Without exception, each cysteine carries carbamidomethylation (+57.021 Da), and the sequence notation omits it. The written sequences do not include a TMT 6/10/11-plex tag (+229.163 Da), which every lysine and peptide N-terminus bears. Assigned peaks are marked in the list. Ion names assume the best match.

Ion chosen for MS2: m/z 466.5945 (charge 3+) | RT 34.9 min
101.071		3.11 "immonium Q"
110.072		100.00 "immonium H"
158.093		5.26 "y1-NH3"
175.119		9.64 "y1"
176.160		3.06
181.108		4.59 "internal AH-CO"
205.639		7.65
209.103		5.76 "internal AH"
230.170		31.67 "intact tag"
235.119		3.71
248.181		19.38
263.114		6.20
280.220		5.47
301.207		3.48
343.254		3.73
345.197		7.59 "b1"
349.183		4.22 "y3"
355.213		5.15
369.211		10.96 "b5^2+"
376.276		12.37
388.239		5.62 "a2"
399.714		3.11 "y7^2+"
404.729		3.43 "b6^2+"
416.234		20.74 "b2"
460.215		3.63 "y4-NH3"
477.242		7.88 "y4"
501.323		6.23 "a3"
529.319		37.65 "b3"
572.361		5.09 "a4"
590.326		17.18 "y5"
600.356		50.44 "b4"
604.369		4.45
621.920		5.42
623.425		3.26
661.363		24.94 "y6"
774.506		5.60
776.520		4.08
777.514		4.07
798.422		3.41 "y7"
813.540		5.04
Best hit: N(+0.98)ALAHALQSSR (confident, 99%)
Formula: C56[13C]4H101N18[15N]O19
Calculated mass: 1396.7626 Da
Bonds covered: 9 of 10
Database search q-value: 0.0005
Observed mass: 1396.762 Da
Order not shown by the fragments: none

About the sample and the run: The analysed material came from Mus musculus. Sample conditions: strain: C57BL/6J; material: heart left ventricle. For digestion, trypsin was used. The spectra come from Q Exactive, and fragmentation was by HCD.